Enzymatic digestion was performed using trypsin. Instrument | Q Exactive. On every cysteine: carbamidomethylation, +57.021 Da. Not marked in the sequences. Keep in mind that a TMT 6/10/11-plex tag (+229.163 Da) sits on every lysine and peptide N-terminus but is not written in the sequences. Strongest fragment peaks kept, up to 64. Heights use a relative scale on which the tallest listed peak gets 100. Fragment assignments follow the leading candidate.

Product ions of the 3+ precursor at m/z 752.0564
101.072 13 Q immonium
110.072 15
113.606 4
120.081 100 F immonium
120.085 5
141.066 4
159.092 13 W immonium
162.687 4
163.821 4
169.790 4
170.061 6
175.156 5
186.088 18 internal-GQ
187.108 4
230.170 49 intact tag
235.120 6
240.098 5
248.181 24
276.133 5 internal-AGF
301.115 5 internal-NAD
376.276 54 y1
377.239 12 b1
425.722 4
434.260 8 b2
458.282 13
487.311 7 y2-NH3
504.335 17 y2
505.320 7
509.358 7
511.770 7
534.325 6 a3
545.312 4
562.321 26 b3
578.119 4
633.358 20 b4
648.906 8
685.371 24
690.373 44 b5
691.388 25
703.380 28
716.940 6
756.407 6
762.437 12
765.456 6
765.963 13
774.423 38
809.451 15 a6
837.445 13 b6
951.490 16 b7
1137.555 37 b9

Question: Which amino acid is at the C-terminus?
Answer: K (lysine).

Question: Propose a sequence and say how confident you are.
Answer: FGQAGFNADVQEAWQK (prob. 0.99)

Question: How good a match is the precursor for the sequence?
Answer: Computed m/z 752.0601, giving -4.9 ppm error.

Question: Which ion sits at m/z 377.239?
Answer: mz=377.239; ion=b1; description=the first residue (F), charge 1+